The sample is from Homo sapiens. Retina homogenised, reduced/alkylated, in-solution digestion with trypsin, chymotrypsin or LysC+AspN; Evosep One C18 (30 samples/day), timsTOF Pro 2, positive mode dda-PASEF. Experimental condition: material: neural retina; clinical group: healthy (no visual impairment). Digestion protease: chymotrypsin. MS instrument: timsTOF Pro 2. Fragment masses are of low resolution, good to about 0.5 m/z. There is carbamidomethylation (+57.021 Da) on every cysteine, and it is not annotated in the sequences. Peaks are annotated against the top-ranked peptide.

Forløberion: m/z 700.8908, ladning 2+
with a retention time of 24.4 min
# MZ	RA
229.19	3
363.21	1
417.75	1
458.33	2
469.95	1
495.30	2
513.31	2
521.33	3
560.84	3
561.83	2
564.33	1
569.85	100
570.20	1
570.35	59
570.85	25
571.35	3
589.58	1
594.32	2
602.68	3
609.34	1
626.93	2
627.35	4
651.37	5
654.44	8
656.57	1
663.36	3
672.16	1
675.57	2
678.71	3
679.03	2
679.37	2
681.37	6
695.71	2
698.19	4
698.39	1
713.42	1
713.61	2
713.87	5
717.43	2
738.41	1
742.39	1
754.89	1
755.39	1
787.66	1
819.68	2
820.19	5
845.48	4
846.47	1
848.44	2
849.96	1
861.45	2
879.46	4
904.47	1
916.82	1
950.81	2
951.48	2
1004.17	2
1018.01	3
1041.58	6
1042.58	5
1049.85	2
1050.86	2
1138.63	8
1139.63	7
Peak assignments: 845.48 is y9, 1041.58 is y11 +PV, 521.33 is y11^2+, 1138.63 is y12 +P, 569.85 is y12^2+, 651.37 is y13^2+ +Y, 846.47 is y9 isotope, 1042.58 is y11 isotope, 1139.63 is y12 isotope
Hits:
1. VYPPVGAASTPTKL (confidence 98%)
Modified residues: none
Theoretical neutral mass: 1399.7711 Da
Share of listed intensity explained: 40%
Cleavages seen: 4 of 13
Species: Homo sapiens
Precursor neutral mass: 1399.767 Da
Cleavage: one end was not made by the enzyme
Order not fixed by the main ion series: P4-V5, G6-L14